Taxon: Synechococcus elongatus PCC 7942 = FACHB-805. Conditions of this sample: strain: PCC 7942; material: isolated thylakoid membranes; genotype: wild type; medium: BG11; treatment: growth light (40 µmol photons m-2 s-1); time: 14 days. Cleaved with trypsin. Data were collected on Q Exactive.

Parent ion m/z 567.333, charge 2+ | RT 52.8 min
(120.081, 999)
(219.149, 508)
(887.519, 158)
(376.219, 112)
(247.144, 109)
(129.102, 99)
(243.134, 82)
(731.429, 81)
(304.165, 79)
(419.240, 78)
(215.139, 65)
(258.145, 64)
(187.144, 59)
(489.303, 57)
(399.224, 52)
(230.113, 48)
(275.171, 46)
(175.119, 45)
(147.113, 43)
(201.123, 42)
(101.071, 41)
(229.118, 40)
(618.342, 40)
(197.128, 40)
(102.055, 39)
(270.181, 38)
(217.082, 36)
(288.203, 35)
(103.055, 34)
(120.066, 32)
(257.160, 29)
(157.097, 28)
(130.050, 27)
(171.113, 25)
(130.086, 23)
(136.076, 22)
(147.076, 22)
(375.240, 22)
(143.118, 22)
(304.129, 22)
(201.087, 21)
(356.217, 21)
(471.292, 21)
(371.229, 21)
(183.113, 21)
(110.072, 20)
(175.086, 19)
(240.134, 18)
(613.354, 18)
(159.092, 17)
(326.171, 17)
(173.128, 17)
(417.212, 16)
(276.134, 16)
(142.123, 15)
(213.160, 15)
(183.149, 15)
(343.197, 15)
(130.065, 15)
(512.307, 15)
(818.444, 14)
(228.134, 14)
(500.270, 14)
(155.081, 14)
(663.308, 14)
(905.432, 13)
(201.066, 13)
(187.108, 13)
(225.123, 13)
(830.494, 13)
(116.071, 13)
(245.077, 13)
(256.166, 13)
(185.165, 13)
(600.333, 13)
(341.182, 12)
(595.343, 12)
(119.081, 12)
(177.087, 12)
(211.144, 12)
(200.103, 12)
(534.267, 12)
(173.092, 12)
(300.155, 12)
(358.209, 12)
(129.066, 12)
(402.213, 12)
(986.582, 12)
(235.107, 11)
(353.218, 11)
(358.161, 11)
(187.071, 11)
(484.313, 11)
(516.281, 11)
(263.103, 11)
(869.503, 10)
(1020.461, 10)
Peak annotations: y1 +K (147.113); y2 +Q (275.171); y3 +T (376.219); y4 +L (489.303); y5 +E (618.342); y6 +L (731.429); y7 +V (830.494); y8 +G (887.519); y9 +V (986.582); b2 +FV (247.144); b3 +G (304.165); y1-18 (129.102); y1-17 (130.086); y2-18 (257.160); y2-17 (258.145); y3-18 (358.209); y4-18 (471.292); y5-18 (600.333); y8-18 (869.503); a2 (219.149); int. VG (157.097); int. VL-28 (185.165); int. LT-28 (187.144); int. LT-18 (197.128); int. VL (213.160); int. LT (215.139); int. LE-18 (225.123); int. TQ (230.113); int. LE (243.134); int. VGV (256.166); int. GVL (270.181); int. LTQ (343.197); int. LEL (356.217); int. GVLE (399.224); imm. Q (101.071); imm. E (102.055); imm. F (120.081)
First choice: FVGVLELTQK
Assignment confidence: 99%
PTMs: none; Chemical formula: C53H88N12O15; From protein: Sulfate adenylyltransferase (sat, Q31RJ2); Order taken from the database: none